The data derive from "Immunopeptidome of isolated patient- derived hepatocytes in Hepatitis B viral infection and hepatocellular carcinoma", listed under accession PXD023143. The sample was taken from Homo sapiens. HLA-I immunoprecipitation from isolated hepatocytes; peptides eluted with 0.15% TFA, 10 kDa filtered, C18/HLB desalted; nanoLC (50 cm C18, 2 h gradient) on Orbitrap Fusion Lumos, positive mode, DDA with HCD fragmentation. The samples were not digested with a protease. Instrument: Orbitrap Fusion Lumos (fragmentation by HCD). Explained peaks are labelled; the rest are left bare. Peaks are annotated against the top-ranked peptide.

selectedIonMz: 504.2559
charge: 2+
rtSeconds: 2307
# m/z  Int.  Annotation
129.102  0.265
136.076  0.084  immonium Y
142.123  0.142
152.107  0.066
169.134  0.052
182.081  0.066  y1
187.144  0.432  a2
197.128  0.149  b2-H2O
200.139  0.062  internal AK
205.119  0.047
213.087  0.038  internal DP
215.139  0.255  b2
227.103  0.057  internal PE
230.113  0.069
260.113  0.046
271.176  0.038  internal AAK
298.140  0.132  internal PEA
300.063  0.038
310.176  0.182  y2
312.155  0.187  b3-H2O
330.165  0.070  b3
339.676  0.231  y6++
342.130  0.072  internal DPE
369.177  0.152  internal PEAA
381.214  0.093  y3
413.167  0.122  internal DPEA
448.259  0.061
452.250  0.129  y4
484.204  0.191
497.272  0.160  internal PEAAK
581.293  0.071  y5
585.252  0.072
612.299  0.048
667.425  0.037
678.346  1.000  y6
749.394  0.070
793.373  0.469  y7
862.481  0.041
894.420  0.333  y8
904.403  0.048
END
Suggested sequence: LTDPEAAKY
Assignment confidence: 0.99
Alternative assignments: none in contention
Monoisotopic mass: 1006.4971 Da
Precursor mass error: +0.1 ppm
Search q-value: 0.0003
Source protein: Lysosomal acid glucosylceramidase (GBA1, P04062)
Neutral mass: 1006.497 Da
Order taken from the database: none